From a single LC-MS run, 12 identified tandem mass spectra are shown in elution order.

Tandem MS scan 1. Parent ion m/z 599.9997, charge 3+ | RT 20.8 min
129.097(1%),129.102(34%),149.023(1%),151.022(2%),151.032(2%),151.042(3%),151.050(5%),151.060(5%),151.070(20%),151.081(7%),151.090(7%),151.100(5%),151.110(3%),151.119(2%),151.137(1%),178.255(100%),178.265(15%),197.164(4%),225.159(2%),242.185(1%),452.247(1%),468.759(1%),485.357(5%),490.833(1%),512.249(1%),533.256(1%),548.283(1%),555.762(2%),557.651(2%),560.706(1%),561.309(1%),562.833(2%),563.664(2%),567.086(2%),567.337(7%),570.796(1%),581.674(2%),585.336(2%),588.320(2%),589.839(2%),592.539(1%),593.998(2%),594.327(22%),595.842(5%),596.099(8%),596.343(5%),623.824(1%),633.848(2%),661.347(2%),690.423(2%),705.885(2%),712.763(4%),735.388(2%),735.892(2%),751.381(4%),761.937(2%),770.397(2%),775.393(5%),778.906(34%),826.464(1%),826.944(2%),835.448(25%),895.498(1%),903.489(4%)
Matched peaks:
533.256 y5
661.347 y6 +K
775.393 y7 +N
903.489 y8 +K
452.247 y8^2+
735.388 y13^2+
778.906 y14^2+ +S
835.448 y15^2+ +L
242.185 b2 +KL
895.498 b8
761.937 b13^2+
770.397 y14-NH3^2+
225.159 b2-NH3
593.998 parent-H2O^3+
594.327 parent-NH3^3+
735.892 y13^2+ iso1
What it could be:
1. KLSGFSFKKNKKEAGE - 0.99
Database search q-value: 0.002; Source protein: Myristoylated alanine-rich C-kinase substrate (MARCKS, P29966); Stretches of unproven order: G4-K8, K12-E13, A14-E16

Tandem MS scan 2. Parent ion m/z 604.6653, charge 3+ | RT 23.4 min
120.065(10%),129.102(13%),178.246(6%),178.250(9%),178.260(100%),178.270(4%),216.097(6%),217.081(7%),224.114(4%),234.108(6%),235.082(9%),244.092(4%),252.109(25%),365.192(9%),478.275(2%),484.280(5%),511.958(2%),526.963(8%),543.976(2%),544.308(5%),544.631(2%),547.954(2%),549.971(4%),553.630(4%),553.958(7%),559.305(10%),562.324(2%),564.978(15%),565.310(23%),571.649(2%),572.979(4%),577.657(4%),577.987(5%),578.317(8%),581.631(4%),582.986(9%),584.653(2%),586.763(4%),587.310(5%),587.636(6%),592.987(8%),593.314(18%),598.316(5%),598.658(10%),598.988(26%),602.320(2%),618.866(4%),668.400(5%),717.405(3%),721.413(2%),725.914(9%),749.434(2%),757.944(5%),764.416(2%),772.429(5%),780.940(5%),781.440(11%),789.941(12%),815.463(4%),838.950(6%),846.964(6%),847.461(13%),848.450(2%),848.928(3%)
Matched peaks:
120.065 y1 +T
234.108 y2 +N
780.940 y13^2+
252.109 b2 +NH
365.192 b3 +L
478.275 b4 +L
562.324 b9^2+
618.866 b10^2+ +I
668.400 b11^2+ +V
725.914 b12^2+ +D
789.941 b13^2+ +Q
846.964 b14^2+ +N
216.097 y2-H2O
217.081 y2-NH3
772.429 y13-NH3^2+
235.082 b2-NH3
717.405 b12-NH3^2+
224.114 a2
598.658 parent-H2O^3+
598.988 parent-NH3^3+
What it could be:
1. NHLLKNM(ox)KKIVDQNT - 0.99
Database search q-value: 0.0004; Source protein: Carboxypeptidase E (CPE, P16870); Stretches of unproven order: N1-H2, K5-K9

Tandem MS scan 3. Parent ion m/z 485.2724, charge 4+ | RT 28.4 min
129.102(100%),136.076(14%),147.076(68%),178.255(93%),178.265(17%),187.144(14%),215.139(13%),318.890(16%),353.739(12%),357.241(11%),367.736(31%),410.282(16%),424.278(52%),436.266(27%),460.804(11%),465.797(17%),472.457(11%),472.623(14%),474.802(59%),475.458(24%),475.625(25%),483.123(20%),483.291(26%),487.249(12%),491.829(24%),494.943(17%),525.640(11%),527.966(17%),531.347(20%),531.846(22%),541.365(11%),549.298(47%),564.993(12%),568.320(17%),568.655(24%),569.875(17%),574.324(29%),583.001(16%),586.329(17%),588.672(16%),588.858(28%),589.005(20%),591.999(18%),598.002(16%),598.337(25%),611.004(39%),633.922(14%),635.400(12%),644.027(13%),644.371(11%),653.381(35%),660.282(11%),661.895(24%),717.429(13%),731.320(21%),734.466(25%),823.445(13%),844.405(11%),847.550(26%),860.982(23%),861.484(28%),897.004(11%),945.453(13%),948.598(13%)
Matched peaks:
147.076 y2 +AG
436.266 b4
635.400 b6 +KA
734.466 b7 +V
367.736 b7^2+
847.550 b8 +L
424.278 b8^2+
948.598 b9 +T
474.802 b9^2+
531.347 b10^2+ +I
588.858 b11^2+ +D
653.381 b12^2+ +E
717.429 b13^2+ +K
860.982 b16^2+ +GTE
574.324 b16^3+
598.002 b17^3+ +A
465.797 b9-H2O^2+
644.371 b12-H2O^2+
531.846 b10^2+ iso1
598.337 b17^3+ iso1
861.484 b16^2+ iso1
What it could be:
1. KAVHKAVLTIDEKGTEAAG - 0.99
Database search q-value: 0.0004; Source protein: Alpha-1-antitrypsin (SERPINA1, P01009); Stretches of unproven order: K1-H4, K5-A6, G14-E16, A18-G19

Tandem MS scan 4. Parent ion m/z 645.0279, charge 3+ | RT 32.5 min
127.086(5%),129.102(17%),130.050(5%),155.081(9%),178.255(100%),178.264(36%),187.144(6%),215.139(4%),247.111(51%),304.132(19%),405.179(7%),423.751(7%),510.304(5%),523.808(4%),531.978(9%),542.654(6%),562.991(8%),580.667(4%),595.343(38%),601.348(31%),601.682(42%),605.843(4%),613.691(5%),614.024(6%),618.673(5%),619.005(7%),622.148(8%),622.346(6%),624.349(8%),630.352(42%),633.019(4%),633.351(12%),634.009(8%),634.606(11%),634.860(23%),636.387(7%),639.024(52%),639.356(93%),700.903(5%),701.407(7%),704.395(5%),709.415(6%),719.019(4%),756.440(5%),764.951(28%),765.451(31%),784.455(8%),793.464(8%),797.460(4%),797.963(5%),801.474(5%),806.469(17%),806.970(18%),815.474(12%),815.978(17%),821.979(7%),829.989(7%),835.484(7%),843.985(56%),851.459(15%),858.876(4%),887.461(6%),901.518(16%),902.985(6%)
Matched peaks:
247.111 y2 +PM
304.132 y3 +G
405.179 y4 +T
887.461 y8
622.346 y11^2+ +RVT
215.139 b2 +LT
423.751 b7^2+
523.808 b9^2+ +VT
636.387 b11^2+ +PK
700.903 b12^2+ +E
764.951 b13^2+ +K
815.474 b14^2+ +T
843.985 b15^2+ +G
851.459 y15-NH3^2+
756.440 b13-NH3^2+
806.469 b14-H2O^2+
187.144 a2
639.024 parent-H2O^3+
639.356 parent-NH3^3+
127.086 int. GP-CO
155.081 int. GP
701.407 b12^2+ iso1
765.451 b13^2+ iso1
806.970 b14-H2O^2+ iso1
815.978 b14^2+ iso1
What it could be:
1. LTGYRVRVTPKEKTGPM - 0.99
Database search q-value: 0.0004; Source protein: Fibronectin (FN1, P02751); Stretches of unproven order: L1-T2, G3-V6, V8-T9, P10-K11, P16-M17

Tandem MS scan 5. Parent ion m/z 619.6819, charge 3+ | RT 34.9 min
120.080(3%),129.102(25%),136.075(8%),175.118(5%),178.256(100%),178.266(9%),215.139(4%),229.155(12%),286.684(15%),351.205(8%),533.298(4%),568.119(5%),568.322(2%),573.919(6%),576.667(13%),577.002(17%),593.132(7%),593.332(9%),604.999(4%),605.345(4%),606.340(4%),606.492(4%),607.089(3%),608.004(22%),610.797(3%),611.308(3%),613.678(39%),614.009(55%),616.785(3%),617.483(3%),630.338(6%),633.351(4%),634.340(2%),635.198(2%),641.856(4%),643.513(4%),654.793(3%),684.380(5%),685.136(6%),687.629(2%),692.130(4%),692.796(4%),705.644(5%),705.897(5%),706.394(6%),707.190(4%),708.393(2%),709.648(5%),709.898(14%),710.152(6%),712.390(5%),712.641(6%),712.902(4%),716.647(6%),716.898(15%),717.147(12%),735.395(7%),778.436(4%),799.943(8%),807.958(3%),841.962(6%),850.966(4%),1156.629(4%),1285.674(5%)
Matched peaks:
175.118 y1 +R
286.684 y4^2+ +LRQ
351.205 y5^2+ +E
630.338 y11^2+
708.393 y12^2+ +R
807.958 y14^2+ +KA
576.667 y15^3+ +L
1156.629 b11
1285.674 b12 +E
841.962 b15^2+ +LRQ
684.380 y5-NH3
735.395 y13-NH3^2+
634.340 b12-H2O^2+
215.139 a2
613.678 parent-H2O^3+
614.009 parent-NH3^3+
577.002 y15^3+ iso1
What it could be:
1. ELKARISASAEELRQR - 0.90
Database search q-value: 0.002; Source protein: Apolipoprotein A-IV (APOA4, P06727); Stretches of unproven order: K3-A4, I6-E11, L13-Q15

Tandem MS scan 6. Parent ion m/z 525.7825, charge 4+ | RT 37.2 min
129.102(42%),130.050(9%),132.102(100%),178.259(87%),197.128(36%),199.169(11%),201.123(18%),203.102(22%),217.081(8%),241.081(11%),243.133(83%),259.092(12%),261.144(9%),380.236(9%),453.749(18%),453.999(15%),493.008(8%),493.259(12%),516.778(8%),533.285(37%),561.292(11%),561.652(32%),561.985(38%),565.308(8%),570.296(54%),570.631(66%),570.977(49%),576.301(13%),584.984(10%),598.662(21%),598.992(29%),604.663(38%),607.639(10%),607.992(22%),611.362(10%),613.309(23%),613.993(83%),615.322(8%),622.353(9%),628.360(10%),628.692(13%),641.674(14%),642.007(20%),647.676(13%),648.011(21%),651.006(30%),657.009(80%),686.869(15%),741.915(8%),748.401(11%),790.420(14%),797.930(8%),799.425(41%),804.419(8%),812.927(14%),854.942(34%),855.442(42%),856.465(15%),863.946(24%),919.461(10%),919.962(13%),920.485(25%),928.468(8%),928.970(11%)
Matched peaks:
132.102 y1 +I
261.144 y2 +E
217.081 b2 +TD
741.915 b12^2+
799.425 b13^2+ +D
533.285 b13^3+
570.977 b14^3+ +I
920.485 b15^2+ +E
613.993 b15^3+
657.009 b16^3+ +E
243.133 y2-H2O
928.468 y8-NH3
790.420 b13-H2O^2+
What it could be:
1. TDKHFREKLQKADIEEI - 0.90
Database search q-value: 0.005; Source protein: Nucleobindin-2 (NUCB2, P80303); Stretches of unproven order: T1-D2, K3-A12

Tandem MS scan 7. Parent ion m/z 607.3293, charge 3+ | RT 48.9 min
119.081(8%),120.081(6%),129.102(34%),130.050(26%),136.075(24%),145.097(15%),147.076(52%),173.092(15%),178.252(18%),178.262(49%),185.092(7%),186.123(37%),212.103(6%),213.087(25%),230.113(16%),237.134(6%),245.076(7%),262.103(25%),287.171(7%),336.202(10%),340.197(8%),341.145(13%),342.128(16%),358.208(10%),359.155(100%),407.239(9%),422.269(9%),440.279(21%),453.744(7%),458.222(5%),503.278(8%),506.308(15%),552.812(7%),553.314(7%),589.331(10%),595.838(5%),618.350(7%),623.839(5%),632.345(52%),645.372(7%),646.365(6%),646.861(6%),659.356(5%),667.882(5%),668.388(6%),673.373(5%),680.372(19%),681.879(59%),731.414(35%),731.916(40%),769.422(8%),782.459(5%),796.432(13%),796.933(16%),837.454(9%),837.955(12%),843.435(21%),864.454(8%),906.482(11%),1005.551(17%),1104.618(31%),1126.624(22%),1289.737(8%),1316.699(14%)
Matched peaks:
147.076 y1 +Q
262.103 y2 +D
359.155 y3 +P
458.222 y4 +V
864.454 y8
173.092 b2 +AT
230.113 b3 +G
358.208 b4 +K
680.372 b7 +PPQ
843.435 b8 +Y
1126.624 b11 +IAV
632.345 b12^2+ +H
681.879 b13^2+ +V
731.414 b14^2+ +V
837.454 b16^2+ +PD
130.050 y1-NH3
245.076 y2-NH3
341.145 y3-H2O
342.128 y3-NH3
212.103 b3-H2O
340.197 b4-H2O
673.373 b13-NH3^2+
145.097 a2
185.092 int. PD-CO
186.123 int. GK
213.087 int. PD
237.134 int. VH
287.171 int. TGK
336.202 int. VHV
407.239 int. AVHV
136.075 immonium Y
731.916 b14^2+ iso1
837.955 b16^2+ iso1
What it could be:
1. ATGKPPQYIAVHVVPDQ - 0.99
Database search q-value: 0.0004; Source protein: Macrophage migration inhibitory factor (MIF, P14174); Stretches of unproven order: A1-T2, P5-Q7, A10-V11

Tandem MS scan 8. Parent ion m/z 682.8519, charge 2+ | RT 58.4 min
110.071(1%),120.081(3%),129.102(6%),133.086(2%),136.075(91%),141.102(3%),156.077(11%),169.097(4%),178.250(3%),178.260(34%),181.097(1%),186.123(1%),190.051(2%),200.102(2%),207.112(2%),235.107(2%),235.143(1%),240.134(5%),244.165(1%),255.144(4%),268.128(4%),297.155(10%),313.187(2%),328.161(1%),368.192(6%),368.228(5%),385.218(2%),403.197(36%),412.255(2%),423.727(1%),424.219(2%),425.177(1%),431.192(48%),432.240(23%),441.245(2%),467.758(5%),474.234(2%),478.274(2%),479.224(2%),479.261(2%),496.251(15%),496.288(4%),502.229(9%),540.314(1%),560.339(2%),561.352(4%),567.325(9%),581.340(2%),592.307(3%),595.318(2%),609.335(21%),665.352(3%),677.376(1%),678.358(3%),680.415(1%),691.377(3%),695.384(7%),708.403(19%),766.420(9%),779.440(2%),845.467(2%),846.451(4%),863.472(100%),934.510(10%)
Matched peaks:
156.077 y1 +H
255.144 y2 +V
368.228 y3 +I
496.288 y4 +Q
567.325 y5 +A
695.384 y6 +Q
766.420 y7 +A
863.472 y8 +P
432.240 y8^2+
934.510 y9 +A
467.758 y9^2+
268.128 b3 +(pyro)-QGV
431.192 b4 +Y
502.229 b5 +A
478.274 y4-H2O
479.261 y4-NH3
678.358 y6-NH3
846.451 y8-NH3
423.727 y8-NH3^2+
240.134 a3
403.197 a4
474.234 a5
141.102 int. AP-CO
169.097 int. AP
200.102 int. AQ
207.112 int. YA-CO
235.107 int. YA
297.155 int. PAQ
313.187 int. AQI
328.161 int. QAQ
368.192 int. APAQ
412.255 int. AQIV
441.245 int. QAQI
496.251 int. PAQAQ
609.335 int. PAQAQI
110.071 immonium H
136.075 immonium Y
What it could be:
1. (pyro)-QGVYAPAQAQIVH - 0.99
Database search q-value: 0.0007; Source protein: MAM domain-containing glycosylphosphatidylinositol anchor protein 1 (MDGA1, Q8NFP4); Stretches of unproven order: Q1-V3

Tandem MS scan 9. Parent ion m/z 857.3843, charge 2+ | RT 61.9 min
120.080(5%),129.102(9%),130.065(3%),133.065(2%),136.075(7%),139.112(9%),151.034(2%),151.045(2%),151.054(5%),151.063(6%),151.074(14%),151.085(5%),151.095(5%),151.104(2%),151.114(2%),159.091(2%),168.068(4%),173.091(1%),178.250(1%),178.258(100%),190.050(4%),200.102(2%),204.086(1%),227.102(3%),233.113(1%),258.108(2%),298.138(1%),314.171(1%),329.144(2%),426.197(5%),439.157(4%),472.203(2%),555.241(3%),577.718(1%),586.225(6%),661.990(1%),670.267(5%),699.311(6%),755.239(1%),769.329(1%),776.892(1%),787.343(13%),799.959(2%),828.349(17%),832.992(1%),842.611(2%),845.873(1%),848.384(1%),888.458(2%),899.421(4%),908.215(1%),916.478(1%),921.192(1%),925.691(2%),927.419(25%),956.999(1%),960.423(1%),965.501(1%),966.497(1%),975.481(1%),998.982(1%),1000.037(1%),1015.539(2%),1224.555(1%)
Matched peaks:
233.113 y2 +DV
787.343 y7
439.157 b4
586.225 b5 +F
699.311 b6 +L
828.349 b7 +E
927.419 b8 +V
1224.555 b11 +PEA
472.203 y4-H2O
769.329 y7-H2O
899.421 a8
848.384 parent-H2O^2+
298.138 int. PEA
329.144 int. EAQ
426.197 int. PEAQ
555.241 int. PEAQE
670.267 int. PEAQED
120.080 immonium F
What it could be:
1. GDHEFLEVPEAQEDV - 0.99
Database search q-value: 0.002; Source protein: Alpha-1B-glycoprotein (A1BG, P04217); Stretches of unproven order: G1-E4, P9-A11, Q12-E13, D14-V15

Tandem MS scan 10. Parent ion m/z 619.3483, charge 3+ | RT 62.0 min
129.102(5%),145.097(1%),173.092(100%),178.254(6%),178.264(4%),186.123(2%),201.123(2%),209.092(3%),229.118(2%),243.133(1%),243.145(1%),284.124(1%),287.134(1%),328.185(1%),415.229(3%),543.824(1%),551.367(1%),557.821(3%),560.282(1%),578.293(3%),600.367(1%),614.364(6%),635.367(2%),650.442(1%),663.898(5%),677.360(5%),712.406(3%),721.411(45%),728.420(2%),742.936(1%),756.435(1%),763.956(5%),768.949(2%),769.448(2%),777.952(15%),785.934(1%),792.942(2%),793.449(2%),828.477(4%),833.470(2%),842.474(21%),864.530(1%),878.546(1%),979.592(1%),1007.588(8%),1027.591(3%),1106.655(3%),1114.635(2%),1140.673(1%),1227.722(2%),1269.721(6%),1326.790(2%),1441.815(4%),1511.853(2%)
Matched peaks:
173.092 b2 +AT
287.134 b4 +GG
415.229 b5 +K
578.293 b6 +Y
677.360 b7 +V
1114.635 b11
557.821 b11^2+
1227.722 b12 +L
614.364 b12^2+
1326.790 b13 +V
663.898 b13^2+
1441.815 b14 +D
721.411 b14^2+
777.952 b15^2+ +L
842.474 b16^2+ +E
284.124 y3-H2O
560.282 b6-H2O
712.406 b14-H2O^2+
768.949 b15-H2O^2+
833.470 b16-H2O^2+
145.097 a2
186.123 int. GK
201.123 int. DL-CO
229.118 int. DL
243.133 int. LE
243.145 int. GGK
328.185 int. LVD
551.367 int. PRAIL
769.448 b15-H2O^2+ iso1
What it could be:
1. ATGGKYVPRAILVDLEPG - 0.99
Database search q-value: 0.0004; Source protein: Tubulin beta chain (TUBB, P07437); Stretches of unproven order: A1-T2, P8-I11, P17-G18

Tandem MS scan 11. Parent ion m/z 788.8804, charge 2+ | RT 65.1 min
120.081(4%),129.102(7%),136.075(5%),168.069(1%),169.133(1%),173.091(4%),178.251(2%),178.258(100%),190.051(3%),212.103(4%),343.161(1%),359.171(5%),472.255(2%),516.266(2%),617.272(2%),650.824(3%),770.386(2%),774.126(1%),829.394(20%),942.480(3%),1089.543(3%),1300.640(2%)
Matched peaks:
516.266 y4
829.394 y7 +PTD
942.480 y8 +I
1089.543 y9 +F
1300.640 y11 +PN
650.824 y11^2+
617.272 b5-H2O
359.171 int. FPN
472.255 int. PNFI
120.081 immonium F
What it could be:
1. EFPNFIPTDGRHF - 0.90
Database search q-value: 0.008; Source protein: Contactin-2 (CNTN2, Q02246); Stretches of unproven order: E1-F2, P3-N4, P7-D9, G10-F13

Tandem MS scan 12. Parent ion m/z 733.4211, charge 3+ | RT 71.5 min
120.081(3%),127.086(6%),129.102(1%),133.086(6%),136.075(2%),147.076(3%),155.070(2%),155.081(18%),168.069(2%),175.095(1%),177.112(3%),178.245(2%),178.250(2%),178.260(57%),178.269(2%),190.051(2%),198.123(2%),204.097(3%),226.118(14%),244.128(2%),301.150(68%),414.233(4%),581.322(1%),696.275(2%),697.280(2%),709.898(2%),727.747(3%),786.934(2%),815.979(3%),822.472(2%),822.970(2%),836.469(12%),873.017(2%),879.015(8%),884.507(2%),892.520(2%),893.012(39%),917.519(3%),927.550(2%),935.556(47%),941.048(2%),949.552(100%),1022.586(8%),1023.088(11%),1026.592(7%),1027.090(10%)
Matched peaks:
147.076 y2 +AG
204.097 y3 +G
301.150 y4 +P
414.233 y5 +L
917.519 y18^2+
1022.586 y20^2+ +PL
155.081 b2 +GP
581.322 b11^2+
709.898 b13^2+ +RT
786.934 b15^2+ +PG
836.469 b16^2+ +V
893.012 b17^2+ +L
949.552 b18^2+ +L
1026.592 b20^2+ +PG
941.048 b18-NH3^2+
127.086 a2
727.747 parent-NH3^3+
226.118 int. PGA
120.081 immonium F
1023.088 y20^2+ iso1
1027.090 b20^2+ iso1
What it could be:
1. GPPLPRPLGFERTPGVLLPGAG - 0.90
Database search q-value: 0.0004; Stretches of unproven order: G1-P2, P3-L4, P5-E11, R12-T13, P14-G15, A21-G22

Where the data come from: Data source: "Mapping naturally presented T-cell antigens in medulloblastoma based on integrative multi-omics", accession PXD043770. Derived from Homo sapiens. The analysis was done without digesting the sample with a protease. Spectra from Orbitrap Fusion Lumos, fragmentation method HCD.